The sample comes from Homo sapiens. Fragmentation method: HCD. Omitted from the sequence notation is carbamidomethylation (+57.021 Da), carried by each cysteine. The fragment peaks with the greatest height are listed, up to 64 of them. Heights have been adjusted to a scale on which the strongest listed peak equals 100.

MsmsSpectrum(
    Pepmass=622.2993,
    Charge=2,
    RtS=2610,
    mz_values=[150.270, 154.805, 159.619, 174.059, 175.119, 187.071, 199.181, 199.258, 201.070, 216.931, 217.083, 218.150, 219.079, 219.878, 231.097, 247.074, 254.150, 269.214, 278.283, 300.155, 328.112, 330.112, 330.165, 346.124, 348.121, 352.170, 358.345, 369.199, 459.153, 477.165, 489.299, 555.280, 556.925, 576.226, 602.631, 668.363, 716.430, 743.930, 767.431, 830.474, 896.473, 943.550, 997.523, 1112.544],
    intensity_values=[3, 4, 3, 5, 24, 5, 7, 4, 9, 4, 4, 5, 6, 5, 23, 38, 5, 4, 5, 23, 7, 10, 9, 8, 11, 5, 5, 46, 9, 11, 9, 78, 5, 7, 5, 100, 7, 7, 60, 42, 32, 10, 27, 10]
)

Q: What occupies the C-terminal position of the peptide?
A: It is arginine (R).

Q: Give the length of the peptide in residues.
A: 10 amino acid residues.

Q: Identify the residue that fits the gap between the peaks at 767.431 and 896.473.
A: Gap: 129.042 | Match: glutamate (E) | Residue mass: 129.043

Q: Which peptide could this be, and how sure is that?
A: MDTEVLWGHR, very strong, 99%

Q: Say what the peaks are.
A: 175.119 is y1 | 217.083 is DT internal | 219.079 is a2 | 231.097 is TE internal | 247.074 is b2 | 328.112 is DTE-H2O internal | 330.112 is b3-H2O | 330.165 is TEV internal | 346.124 is DTE internal | 348.121 is b3 | 352.170 is y3-NH3 | 369.199 is y3 | 459.153 is b4-H2O | 477.165 is b4 | 555.280 is y4 | 668.363 is y5 | 767.431 is y6 | 896.473 is y7 | 997.523 is y8 | 1112.544 is y9

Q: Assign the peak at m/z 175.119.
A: It is y1 at m/z 175.119: the last residue (R), charge 1+.

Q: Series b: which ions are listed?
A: b2, b3 and b4.

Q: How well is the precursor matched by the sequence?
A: The theoretical value, m/z 622.2980, yields a relative error of +2.0 ppm.